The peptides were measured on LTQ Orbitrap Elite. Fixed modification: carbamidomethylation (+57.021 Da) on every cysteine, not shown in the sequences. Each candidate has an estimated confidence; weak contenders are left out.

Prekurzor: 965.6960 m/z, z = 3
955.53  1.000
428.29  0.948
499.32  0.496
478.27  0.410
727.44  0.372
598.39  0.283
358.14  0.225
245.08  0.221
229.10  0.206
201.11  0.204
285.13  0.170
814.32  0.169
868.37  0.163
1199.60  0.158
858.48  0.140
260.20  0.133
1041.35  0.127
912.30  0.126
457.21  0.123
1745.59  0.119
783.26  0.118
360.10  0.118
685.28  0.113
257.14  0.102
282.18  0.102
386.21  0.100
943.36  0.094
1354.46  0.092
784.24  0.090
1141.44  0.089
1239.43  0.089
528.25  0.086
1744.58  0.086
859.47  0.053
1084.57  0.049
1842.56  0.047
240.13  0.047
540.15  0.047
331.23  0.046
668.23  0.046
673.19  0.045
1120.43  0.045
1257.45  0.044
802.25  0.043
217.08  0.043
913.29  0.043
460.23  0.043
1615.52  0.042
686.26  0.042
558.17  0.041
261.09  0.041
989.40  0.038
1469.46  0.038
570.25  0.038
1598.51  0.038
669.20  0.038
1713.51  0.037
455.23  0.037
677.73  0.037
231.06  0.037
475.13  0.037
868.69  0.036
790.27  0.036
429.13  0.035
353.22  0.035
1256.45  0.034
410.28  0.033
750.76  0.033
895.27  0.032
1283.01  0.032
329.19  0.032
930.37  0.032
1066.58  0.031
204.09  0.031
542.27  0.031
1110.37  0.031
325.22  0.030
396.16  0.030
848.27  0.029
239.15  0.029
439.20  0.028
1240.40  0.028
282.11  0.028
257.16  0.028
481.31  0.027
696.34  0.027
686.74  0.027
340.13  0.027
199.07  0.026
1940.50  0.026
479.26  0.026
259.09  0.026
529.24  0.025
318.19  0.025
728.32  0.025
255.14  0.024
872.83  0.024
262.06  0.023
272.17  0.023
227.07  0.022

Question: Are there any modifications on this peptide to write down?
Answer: Yes. Reportable: phosphorylation on S4 and phosphorylation on S9.

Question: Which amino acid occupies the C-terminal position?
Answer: K, that is, lysine.

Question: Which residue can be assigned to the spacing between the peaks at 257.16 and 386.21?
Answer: The observed gap, 129.05, agrees with the residue mass of glutamate (E), 129.04.

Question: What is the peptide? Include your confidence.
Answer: {"KQES[Phospho]DDEES[Phospho]EDDEDEPMEVAPALK": "99%"}

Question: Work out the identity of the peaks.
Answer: 201.11 = int. PM-CO; 217.08 = int. DE-CO; 227.07 = int. DE-H2O; 229.10 = int. PM; 231.06 = int. DD; 239.15 = b(2)-H2O; 240.13 = b(2)-NH3; 245.08 = int. DE; 257.16 = b(2); 259.09 = int. EE; 260.20 = y(2); 261.09 = int. ME; 282.18 = int. PAL; 331.23 = y(3); 340.13 = int. EPM-H2O; 353.22 = int. APAL; 358.14 = int. EPM; 360.10 = int. DDE; 386.21 = b(3); 410.28 = y(4)-H2O; 428.29 = y(4); 455.23 = b(4)-H3PO4; 457.21 = int. PMEV; 475.13 = int. DDED; 478.27 = y(9)²⁺; 499.32 = y(5); 528.25 = int. PMEVA; 570.25 = b(5)-H3PO4; 598.39 = y(6); 668.23 = b(5); 669.20 = b(10)²⁺; 677.73 = b(11)-H3PO4²⁺; 685.28 = b(6)-H3PO4; 727.44 = y(7); 783.26 = b(6); 814.32 = b(7)-H3PO4; 858.48 = y(8); 859.47 = y(8) M+1; 895.27 = b(7)-NH3; 912.30 = b(7); 943.36 = b(8)-H3PO4; 955.53 = y(9); 1041.35 = b(8); 1084.57 = y(10); 1110.37 = b(9)-H3PO4; 1199.60 = y(11); 1469.46 = b(12)-H3PO4; 1598.51 = b(13)-H3PO4; 1842.56 = b(15)-H3PO4